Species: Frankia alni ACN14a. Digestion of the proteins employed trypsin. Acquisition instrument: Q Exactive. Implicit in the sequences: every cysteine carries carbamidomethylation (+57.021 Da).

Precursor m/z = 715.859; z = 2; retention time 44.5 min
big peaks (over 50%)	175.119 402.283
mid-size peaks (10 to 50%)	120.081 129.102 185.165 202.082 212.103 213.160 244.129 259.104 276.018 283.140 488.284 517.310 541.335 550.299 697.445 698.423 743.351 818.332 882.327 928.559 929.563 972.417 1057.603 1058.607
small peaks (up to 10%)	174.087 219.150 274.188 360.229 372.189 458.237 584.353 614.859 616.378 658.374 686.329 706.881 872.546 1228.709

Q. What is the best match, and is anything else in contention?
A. IVFVNDGPMPADR
Confidence in the match: 0.99

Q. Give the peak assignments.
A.
175.119  y1
743.351  y7
120.081  immonium F
213.160  b2
185.165  a2
972.417  y9
458.237  y4
360.229  b3
686.329  y6

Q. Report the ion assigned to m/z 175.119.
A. m/z 175.119 corresponds to y1, i.e. the last residue (R), charge 1+.

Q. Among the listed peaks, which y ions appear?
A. y1, y4, y6, y7 and y9.

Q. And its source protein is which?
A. Uncharacterized protein (FRAAL1793, Q0RPT4), residues 56 to 68.